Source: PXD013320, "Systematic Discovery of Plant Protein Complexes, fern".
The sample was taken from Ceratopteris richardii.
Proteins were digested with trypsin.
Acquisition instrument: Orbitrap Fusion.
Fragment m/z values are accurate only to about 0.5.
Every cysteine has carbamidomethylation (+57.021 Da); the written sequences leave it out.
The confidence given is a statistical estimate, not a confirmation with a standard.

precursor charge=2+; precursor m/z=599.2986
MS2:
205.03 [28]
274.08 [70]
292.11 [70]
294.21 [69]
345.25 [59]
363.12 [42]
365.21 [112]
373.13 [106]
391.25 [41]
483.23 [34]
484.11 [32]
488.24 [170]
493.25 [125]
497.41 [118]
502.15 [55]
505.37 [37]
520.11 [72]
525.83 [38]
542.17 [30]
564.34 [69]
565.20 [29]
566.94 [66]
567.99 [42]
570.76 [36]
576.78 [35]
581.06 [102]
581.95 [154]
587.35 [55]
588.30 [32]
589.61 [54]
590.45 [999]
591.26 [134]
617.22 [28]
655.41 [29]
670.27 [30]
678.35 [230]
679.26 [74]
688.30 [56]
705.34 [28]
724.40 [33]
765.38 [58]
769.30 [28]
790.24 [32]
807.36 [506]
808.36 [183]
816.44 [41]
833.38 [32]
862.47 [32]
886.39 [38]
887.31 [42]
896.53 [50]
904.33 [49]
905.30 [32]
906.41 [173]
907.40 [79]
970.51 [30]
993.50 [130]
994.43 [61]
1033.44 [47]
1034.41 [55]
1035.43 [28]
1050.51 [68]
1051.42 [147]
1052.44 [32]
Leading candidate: FGSVENAQAFK (secure)
Modifications: none | Molecular formula: C54H80N14O17 | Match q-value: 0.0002 | Taxon: Ceratopteris richardii | Precursor neutral mass: 1196.583 Da | Order not shown by the fragments: none
Peak identities:
b2 205.03
b3-18 274.08
b3 292.11
y2 294.21
a4 363.12
y3 365.21
b4-18 373.13
b4 391.25
y9-18^2 488.24
y4 493.25
y9^2 497.41
b5-18 502.15
y5 564.34
y5 iso1 565.20
prec-18^2 590.45
b6-17 617.22
y6 678.35
y6 iso1 679.26
b7-17 688.30
b7 705.34
y7 807.36
y7 iso1 808.36
b8-17 816.44
b8 833.38
b9-18 886.39
b9-17 887.31
b9 904.33
b9 iso1 905.30
y8 906.41
y8 iso1 907.40
y9 993.50
y9 iso1 994.43
b10-17 1034.41
b10-17 iso1 1035.43
y10 1050.51
b10 1051.42
b10 iso1 1052.44